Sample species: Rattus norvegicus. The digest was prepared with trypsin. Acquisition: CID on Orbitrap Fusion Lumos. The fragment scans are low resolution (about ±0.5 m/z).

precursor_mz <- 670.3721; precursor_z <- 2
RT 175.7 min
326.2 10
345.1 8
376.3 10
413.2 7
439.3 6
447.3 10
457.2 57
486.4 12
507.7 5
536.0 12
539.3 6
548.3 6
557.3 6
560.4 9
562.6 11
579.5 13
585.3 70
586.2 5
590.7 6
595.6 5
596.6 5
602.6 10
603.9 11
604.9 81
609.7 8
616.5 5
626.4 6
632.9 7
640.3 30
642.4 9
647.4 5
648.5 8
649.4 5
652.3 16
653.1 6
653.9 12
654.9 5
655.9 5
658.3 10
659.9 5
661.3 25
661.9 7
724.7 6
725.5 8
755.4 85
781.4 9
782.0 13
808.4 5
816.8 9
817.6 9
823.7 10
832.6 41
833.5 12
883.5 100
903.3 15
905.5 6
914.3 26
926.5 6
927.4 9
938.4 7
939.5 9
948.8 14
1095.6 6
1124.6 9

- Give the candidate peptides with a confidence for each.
  [+229.1629]-GNPSGIQPDLL (98%)

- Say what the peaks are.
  [(457.2, "y4"), (755.4, "y7"), (939.5, "y9"), (642.4, "b5"), (883.5, "b7"), (1095.6, "b9"), (439.3, "y4-H2O"), (557.3, "a4"), (585.3, "y5 or b4"), (661.3, "parent-H2O²⁺")]

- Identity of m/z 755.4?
  m/z 755.4 = y7; the last 7 residues (GIQPDLL), charge 1+.